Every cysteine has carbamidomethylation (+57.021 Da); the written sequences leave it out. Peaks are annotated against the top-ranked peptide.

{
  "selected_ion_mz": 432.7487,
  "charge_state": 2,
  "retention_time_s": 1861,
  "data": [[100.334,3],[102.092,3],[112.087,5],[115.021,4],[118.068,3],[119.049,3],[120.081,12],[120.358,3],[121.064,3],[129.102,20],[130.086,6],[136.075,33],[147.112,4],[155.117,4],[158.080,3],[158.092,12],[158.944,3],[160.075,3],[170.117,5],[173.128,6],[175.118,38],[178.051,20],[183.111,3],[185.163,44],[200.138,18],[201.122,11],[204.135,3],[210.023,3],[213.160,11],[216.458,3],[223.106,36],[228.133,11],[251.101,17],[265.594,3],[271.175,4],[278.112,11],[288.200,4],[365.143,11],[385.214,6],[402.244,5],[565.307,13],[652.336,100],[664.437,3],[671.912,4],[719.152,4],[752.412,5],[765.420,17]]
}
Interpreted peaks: 652.336 y5, 185.163 a2, 175.118 y1, 223.106 int SY-CO, 136.075 immonium Y, 200.138 int NI-CO, 765.420 y6, 251.101 int SY, 565.307 y4, 158.092 y1-NH3, 365.143 int SYN, 228.133 int NI, 213.160 b2, 201.122 int LS, 278.112 int YN, 173.128 int LS-CO, 385.214 y3-NH3, 402.244 y3, 112.087 immonium R-NH3, 288.200 y2, 271.175 y2-NH3, 183.111 int LS-H2O
Likeliest peptide: VLSYNIR - 99%
Precursor mass error: -4.2 ppm; Intensity explained: 77%; Protein: Endonuclease/exonuclease/phosphatase domain-containing protein (SCO2125, Q9S2L9); Residues: 23-29; Organism: Streptomyces coelicolor; Order taken from the database: none

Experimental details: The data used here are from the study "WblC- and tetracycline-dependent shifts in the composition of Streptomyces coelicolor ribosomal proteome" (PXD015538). Source organism: Streptomyces coelicolor A3(2). Sample details: strain: A3(2); material: 70S ribosome fraction; genotype: wblC deletion mutant; treatment: tetracycline; dose: 0.25 µg/ml; time: 2 h. The proteins underwent trypsin digestion. MS instrument: Q Exactive | fragmentation: HCD.